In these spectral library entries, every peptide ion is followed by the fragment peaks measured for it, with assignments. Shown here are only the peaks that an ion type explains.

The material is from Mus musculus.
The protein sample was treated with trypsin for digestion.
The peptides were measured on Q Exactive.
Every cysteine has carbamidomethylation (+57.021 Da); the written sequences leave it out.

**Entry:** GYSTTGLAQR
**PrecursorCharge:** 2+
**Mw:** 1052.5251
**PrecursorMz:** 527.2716
Mass	Height	annotation
74.061	14	immonium T
84.045	19	immonium Q-NH3
86.097	56	immonium L/I
101.072	11	immonium Q
112.087	6	immonium R-NH3
136.076	73	immonium Y
141.066	3	internal TG-H2O
143.118	7	internal GL-CO
157.133	14	internal LA-CO
158.092	8	y1-NH3
159.077	6	internal TG
161.092	3	internal ST-CO
171.076	9	internal ST-H2O
171.113	6	internal GL
175.119	37	y1
185.129	8	internal LA
189.087	8	internal ST
193.097	100	a2
221.092	30	b2
286.150	7	y2-NH3
290.114	8	b3-H2O
303.177	3	y2
308.122	3	b3
314.184	4	y6-H2O^2+
374.215	12	y3
487.297	8	y4
544.321	39	y5
645.370	33	y6
746.418	14	y7
815.437	2	y8-H2O
833.447	27	y8
Probability: 99%

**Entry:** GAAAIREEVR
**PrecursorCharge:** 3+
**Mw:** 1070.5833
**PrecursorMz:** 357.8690
Mass	Height	annotation
84.045	11	immonium E-H2O
86.097	93	immonium L/I
101.072	100	a2
102.055	8	immonium E
112.087	11	immonium R-NH3
115.087	28	internal AA-CO
129.066	49	b2
143.082	11	internal AA
157.134	14	internal AI-CO
158.093	10	y1-NH3
175.119	47	y1
185.129	3	internal AI
200.104	7	b3
257.161	4	y2-NH3
274.188	39	y2
344.691	3	y5^2+
392.718	3	y6-NH3^2+
401.232	15	y6^2+
403.230	4	y3
436.751	34	y7^2+
463.757	3	y8-NH3^2+
472.270	71	y8^2+
532.271	8	y4
784.428	5	y6-NH3
Probability: 99%

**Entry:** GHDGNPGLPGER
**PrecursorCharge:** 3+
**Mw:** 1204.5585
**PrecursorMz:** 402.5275
Mass	Height	annotation
84.045	9	immonium E-H2O
86.097	100	immonium L/I
102.056	4	immonium E
110.072	8	immonium H
112.087	4	immonium R-NH3
127.087	3	internal PG-CO
155.082	4	internal PG
158.092	6	y1-NH3
175.119	33	y1
195.088	4	b2
229.622	16	y4^2+
309.617	2	b7-NH3^2+
310.116	3	b3
318.128	2	b7^2+
344.157	3	y3-NH3
361.181	12	y3
441.209	3	y4-NH3
458.236	50	y4
481.178	19	b5
635.252	11	b7
Probability: 99%

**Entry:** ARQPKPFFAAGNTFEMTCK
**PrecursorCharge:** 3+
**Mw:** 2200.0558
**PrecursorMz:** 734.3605
Mass	Height	annotation
211.119	48	b2-NH3
217.134	100	internal PF-CO
228.146	16	b2
245.129	74	internal PF
307.143	66	y2
356.204	50	b3
408.190	20	y3
522.291	17	b9^2+
539.233	27	y4
581.356	91	b5
1030.435	21	y8
1087.467	62	y9
1158.484	61	y10
1229.538	28	y11
Probability: 99%